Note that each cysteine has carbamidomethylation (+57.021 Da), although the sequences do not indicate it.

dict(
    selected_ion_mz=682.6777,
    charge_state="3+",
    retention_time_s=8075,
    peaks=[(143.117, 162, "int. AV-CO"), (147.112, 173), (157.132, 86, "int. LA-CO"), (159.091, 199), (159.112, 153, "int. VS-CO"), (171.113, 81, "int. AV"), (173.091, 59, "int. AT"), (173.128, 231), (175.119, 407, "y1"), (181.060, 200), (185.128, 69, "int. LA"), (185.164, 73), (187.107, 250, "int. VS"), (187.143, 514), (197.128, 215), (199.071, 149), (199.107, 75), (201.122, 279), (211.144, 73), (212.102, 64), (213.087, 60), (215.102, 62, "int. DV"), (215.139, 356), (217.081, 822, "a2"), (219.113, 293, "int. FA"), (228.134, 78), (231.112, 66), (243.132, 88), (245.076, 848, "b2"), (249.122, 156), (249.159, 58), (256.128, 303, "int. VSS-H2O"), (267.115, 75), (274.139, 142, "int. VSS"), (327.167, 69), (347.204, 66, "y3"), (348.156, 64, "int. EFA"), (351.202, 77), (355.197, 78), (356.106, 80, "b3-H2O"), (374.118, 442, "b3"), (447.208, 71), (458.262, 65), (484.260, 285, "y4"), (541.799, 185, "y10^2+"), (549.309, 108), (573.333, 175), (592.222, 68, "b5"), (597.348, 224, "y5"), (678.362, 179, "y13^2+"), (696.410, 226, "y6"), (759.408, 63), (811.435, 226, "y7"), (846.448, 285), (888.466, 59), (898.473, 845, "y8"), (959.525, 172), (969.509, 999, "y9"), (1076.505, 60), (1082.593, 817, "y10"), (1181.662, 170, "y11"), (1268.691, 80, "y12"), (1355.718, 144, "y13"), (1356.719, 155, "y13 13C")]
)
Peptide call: DEEFAVSSVLASDVIHATR [99%]
Modifications: none | Mass error: +2.3 ppm | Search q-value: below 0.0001 | Protein: Serine/threonine-protein kinase MRCK beta (Cdc42bpb, Q7TT50) | Position in protein: 1152-1170 | Protein's organism: Mus musculus | Neutral mass: 2045.011 Da | Order not shown by the fragments: D1-E2, F4-A5, A17-T18

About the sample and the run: Sample organism: Mus musculus. Sample conditions: material: whole brain; genotype: wild type (Grb2 fl/fl control). Protein digestion was performed with trypsin. Instrument = Q Exactive Plus; fragmentation = HCD.